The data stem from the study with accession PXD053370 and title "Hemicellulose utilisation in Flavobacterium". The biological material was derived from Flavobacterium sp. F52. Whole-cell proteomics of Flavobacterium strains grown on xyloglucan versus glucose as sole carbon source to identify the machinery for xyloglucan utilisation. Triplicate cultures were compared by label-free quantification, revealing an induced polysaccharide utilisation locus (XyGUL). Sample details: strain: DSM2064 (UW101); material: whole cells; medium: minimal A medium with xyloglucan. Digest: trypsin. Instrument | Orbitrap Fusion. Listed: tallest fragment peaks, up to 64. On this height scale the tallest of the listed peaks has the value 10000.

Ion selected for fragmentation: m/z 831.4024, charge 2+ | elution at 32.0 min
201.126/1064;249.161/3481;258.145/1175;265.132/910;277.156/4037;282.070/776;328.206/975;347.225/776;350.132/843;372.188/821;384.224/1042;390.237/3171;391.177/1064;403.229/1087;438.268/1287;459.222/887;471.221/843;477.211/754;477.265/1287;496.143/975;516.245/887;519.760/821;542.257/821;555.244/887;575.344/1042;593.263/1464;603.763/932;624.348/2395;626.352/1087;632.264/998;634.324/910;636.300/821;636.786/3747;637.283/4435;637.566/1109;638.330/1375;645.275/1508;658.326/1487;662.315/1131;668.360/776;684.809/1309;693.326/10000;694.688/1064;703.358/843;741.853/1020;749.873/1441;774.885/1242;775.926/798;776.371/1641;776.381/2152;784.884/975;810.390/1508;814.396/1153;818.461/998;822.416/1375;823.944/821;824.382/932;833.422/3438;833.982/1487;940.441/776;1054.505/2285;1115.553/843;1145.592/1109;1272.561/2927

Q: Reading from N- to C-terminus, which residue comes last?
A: Lysine, K.

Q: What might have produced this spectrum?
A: YLISMNSNDWYKK
Probability: 99%

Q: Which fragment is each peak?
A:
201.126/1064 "?";249.161/3481 "a2";258.145/1175 "?";265.132/910 "?";277.156/4037 "b2";282.070/776 "?";328.206/975 "?";347.225/776 "?";350.132/843 "?";372.188/821 "?";384.224/1042 "?";390.237/3171 "b3";391.177/1064 "?";403.229/1087 "?";438.268/1287 "y3";459.222/887 "?";471.221/843 "?";477.211/754 "?";477.265/1287 "b4";496.143/975 "?";516.245/887 "?";519.760/821 "?";542.257/821 "?";555.244/887 "?";575.344/1042 "?";593.263/1464 "y9++";603.763/932 "?";624.348/2395 "y4";626.352/1087 "?";632.264/998 "?";634.324/910 "?";636.300/821 "?";636.786/3747 "y10++";637.283/4435 "y10++ 13C";637.566/1109 "?";638.330/1375 "?";645.275/1508 "?";658.326/1487 "?";662.315/1131 "?";668.360/776 "?";684.809/1309 "y11-NH3++";693.326/10000 "y11++";694.688/1064 "?";703.358/843 "?";741.853/1020 "?";749.873/1441 "y12++";774.885/1242 "?";775.926/798 "?";776.371/1641 "?";776.381/2152 "?";784.884/975 "?";810.390/1508 "?";814.396/1153 "?";818.461/998 "?";822.416/1375 "?";823.944/821 "?";824.382/932 "?";833.422/3438 "?";833.982/1487 "?";940.441/776 "y7";1054.505/2285 "y8";1115.553/843 "?";1145.592/1109 "?";1272.561/2927 "y10"

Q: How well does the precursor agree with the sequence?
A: Calculated m/z: 831.4032; error: -1.0 ppm.

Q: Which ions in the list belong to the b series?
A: b2, b3 and b4.

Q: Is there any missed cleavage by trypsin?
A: 1: after K12.